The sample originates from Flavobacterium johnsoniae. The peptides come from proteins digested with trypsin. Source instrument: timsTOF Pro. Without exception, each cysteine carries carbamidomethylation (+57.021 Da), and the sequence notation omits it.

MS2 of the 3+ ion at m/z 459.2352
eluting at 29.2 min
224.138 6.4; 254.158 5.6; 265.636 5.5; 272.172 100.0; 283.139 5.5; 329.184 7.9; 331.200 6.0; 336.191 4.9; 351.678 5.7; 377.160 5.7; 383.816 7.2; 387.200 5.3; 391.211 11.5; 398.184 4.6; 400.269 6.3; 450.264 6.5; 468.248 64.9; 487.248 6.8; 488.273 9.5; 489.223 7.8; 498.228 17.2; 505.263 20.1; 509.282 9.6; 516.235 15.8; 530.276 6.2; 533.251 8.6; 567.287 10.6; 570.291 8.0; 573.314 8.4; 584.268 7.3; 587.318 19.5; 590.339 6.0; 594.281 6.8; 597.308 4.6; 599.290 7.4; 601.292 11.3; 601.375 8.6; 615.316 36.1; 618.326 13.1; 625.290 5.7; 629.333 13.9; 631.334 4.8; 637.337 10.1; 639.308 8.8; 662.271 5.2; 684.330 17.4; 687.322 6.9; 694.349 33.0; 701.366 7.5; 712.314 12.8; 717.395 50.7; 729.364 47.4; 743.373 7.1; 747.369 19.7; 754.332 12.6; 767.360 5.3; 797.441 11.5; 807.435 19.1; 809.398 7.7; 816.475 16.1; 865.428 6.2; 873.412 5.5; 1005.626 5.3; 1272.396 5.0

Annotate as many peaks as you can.
y2 +PR	272.172
y3 +D	387.200
y4 +E	516.235
y5 +L	629.333
y6 +N	743.373
y9++ +KDF	567.287
b6	747.369
b10++	601.292
y4-H2O	498.228
y7-NH3	873.412
b4-H2O	468.248
b5-H2O	615.316
b6-H2O	729.364

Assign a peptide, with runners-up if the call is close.
ELKDFNLEDPR
Assignment confidence: 0.99
Alternative assignments: n/a

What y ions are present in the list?
y2, y3, y4, y5, y6 and y9.

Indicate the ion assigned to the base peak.
m/z 272.172 = y2; the last 2 residues (PR), charge 1+.

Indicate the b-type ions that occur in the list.
b6 and b10.